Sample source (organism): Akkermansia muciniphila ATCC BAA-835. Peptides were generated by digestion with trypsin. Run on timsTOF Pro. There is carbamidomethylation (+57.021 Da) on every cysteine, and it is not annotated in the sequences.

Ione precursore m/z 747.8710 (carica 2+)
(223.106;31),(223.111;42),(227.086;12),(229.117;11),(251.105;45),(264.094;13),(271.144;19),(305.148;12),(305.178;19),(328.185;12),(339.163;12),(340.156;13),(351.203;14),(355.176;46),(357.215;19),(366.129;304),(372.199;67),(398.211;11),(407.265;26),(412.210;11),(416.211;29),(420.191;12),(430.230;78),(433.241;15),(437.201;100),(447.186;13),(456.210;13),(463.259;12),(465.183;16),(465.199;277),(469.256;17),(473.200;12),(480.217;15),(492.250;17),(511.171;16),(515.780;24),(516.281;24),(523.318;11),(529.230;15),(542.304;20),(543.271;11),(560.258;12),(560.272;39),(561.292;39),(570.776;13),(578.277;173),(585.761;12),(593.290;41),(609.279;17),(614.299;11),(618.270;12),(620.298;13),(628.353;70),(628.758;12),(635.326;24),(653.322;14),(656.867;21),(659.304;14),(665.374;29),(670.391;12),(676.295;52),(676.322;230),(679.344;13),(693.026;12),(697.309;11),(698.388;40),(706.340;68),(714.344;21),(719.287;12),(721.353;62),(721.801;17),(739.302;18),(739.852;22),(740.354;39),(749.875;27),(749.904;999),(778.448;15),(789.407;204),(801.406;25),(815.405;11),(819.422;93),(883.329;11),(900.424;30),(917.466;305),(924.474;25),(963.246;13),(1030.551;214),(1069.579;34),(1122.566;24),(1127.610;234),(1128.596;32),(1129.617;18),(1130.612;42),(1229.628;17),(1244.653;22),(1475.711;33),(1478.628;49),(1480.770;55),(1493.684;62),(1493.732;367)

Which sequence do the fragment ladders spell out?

The neutral mass calculated from the precursor m/z 747.8710 and charge 2+ is 1493.727 Da.

y ions: C-terminus first, starting mass water plus a proton (19.018):
y? 305.178: +286.160 = residues left unassigned
y? 433.241: +128.063 = Q
y? 561.292: +128.051 = Q
y? 676.322: +115.030 = D
y? 789.407: +113.085 = L/I
y? 917.466: +128.059 = Q
y? 1030.551: +113.085 = L/I
y? 1129.617: +99.066 = V
y? 1244.653: +115.036 = D
From: last y ion; to: whole peptide (MH+); difference: 250.08 = a mass that would fit S + Y

Reading from the N-terminal end, the b series starts at a proton (1.007):
b2 251.105: +250.098 = a mass that would fit S + Y
b3 366.129: +115.024 = D
b4 465.199: +99.070 = V
b5 578.277: +113.078 = L/I
b6 706.340: +128.063 = Q
b7 819.422: +113.082 = L/I

Combined: {250.098}DVLQLDQQ{286.160}. These steps give only the mass of each gap. Leu and Ile weigh the same, so both are written L.

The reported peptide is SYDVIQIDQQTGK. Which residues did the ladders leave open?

Gap 250.098 -> SY (250.095)
Gap 286.160 -> TGK (286.164)
Its calculated mass is 1493.736 Da, and the precursor gives 1493.727.

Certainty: 99%
Ions assigned: {"y(8)": 917.47, "b(3)": 366.13, "b(4)": 465.20, "y(6)": 676.32, "y(9)": 1030.55, "y(7)": 789.41, "b(5)": 578.28, "a(4)": 437.20, "b(7)": 819.42, "b(6)": 706.34, "b(2)": 251.11, "y(5)": 561.29, "b(5)-H2O": 560.27, "a(2)": 223.11, "y(4)-NH3": 416.21, "b(7)-H2O": 801.41, "y(9)++ isotope": 516.28, "y(9)++": 515.78, "y(11)": 1244.65, "y(3)": 305.18, "y(10)": 1129.62, "y(4)": 433.24, "y(6)-NH3": 659.30, "b(4)-H2O": 447.19, "int. DQQT": 473.20, "int. DVI": 328.19}